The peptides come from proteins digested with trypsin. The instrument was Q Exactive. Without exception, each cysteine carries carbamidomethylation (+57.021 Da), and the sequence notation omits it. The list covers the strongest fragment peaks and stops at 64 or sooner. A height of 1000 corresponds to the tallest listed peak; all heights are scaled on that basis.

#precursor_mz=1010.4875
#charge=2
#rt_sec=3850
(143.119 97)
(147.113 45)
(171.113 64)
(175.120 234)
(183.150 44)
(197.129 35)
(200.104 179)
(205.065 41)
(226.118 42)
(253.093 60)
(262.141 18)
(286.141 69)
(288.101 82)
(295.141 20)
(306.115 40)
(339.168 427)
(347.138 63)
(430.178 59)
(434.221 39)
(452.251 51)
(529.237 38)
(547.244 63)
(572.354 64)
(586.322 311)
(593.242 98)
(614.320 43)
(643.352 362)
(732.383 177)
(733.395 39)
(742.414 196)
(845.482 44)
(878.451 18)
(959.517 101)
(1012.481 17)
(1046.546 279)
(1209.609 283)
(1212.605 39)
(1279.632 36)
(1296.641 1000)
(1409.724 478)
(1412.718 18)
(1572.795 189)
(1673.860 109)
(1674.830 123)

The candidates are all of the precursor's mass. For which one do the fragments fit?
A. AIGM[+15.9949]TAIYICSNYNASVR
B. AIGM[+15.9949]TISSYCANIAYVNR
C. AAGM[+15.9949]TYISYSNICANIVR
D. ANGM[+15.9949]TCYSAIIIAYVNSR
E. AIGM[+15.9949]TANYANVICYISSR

Option C: AAGM[+15.9949]TYISYSNICANIVR. Compare the matched b and y ions: 1 for A, 1 for B, 11 for C, 1 for D and 1 for E.

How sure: 0.99
Annotated peaks: {"175.120": "y1", "200.104": "b3", "205.065": "int(GM[+15.9949])", "288.101": "int(GM[+15.9949]T-H2O)", "306.115": "int(GM[+15.9949]T)", "347.138": "b4", "430.178": "b5-H2O", "572.354": "y5", "593.242": "b6-H2O", "732.383": "y6", "959.517": "y8", "1046.546": "y9", "1209.609": "y10", "1296.641": "y11", "1409.724": "y12", "1572.795": "y13"}